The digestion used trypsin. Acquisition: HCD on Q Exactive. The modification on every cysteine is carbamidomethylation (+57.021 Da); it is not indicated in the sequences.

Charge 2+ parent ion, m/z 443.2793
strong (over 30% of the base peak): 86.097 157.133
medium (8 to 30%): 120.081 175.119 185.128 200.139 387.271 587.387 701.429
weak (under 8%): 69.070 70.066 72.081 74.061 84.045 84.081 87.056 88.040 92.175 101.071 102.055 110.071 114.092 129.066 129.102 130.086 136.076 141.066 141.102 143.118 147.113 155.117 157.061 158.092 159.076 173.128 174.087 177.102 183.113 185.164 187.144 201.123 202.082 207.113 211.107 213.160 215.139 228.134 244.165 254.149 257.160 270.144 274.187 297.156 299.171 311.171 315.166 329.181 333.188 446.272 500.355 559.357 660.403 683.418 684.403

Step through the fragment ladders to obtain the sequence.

Given a precursor m/z of 443.2793 and a charge of 2+, the neutral mass equals 884.544 Da.

In the y series, reading runs from the C-terminus and begins at water plus a proton (19.018):
y1 175.119: +156.101 = R
y2 274.187: +99.068 = V
y3 387.271: +113.084 = L/I
y4 500.355: +113.084 = L/I
y5 587.387: +87.032 = S
y6 701.429: +114.042 = N
What is left from the last y ion to MH+: 184.12 = maybe A + L/I; order not shown

The b series is read from the N-terminus and starts from a proton (1.007):
b2 185.128: +184.121 = maybe A + L/I; order not shown
b3 299.171: +114.043 = N

Result: <184.121>NSLLVR, incomplete where a mass is shown. Mass does not tell L from I, so L stands for either.

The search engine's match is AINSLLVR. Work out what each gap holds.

- AI: calculated 184.121, observed 184.121
The peptide's calculated mass is 884.544 Da.

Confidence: 99%
What each peak is: y1 +R = 175.119 | y2 +V = 274.187 | y3 +L = 387.271 | y4 +L = 500.355 | y5 +S = 587.387 | y6 +N = 701.429 | b2 +AI = 185.128 | b3 +N = 299.171 | y1-NH3 = 158.092 | y2-NH3 = 257.160 | y6-H2O = 683.418 | y6-NH3 = 684.403 | a2 = 157.133 | int SL-CO = 173.128 | int NS-CO = 174.087 | int SL-H2O = 183.113 | int LV-CO = 185.164 | int IN-CO = 200.139 | int SL = 201.123 | int NS = 202.082 | int LV = 213.160 | int IN = 228.134 | int INS-H2O = 297.156 | int INS = 315.166 | immonium V = 72.081 | immonium L/I = 86.097 | immonium N = 87.056